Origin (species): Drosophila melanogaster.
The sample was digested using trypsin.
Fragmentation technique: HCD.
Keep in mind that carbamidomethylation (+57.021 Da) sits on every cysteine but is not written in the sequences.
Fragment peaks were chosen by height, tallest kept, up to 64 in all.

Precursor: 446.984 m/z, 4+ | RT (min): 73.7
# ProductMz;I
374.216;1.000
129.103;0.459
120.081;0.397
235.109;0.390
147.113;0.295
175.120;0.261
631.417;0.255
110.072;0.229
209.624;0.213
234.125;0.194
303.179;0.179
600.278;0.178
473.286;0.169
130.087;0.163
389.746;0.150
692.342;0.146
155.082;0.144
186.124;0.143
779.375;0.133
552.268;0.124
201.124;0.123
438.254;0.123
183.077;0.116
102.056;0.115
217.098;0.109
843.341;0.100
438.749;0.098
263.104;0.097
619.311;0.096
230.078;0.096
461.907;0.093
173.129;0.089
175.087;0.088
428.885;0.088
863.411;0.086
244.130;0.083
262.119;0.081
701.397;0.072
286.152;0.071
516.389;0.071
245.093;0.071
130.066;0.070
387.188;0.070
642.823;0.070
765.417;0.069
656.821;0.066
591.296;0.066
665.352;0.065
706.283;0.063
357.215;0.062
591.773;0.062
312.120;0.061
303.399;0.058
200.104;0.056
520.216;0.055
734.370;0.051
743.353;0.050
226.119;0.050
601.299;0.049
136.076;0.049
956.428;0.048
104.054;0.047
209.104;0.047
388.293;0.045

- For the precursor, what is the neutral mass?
  A neutral mass of 1783.907 Da follows from (m/z − 1.00728) × 4.

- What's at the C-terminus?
  R (arginine).

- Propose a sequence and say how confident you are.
  (pyro)-QAEAHADHIKDIVAQR, probability 0.99

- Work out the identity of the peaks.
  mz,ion
374.22,y3
175.12,y1
110.07,Imm-H
303.18,y2
600.28,b11++
473.29,y4
155.08,a2
183.08,b2
102.06,Imm-E
843.34,b8
701.40,y6
286.15,y2-NH3
656.82,b12++
706.28,b7
357.22,int IKD
312.12,b3
520.22,b5
956.43,b9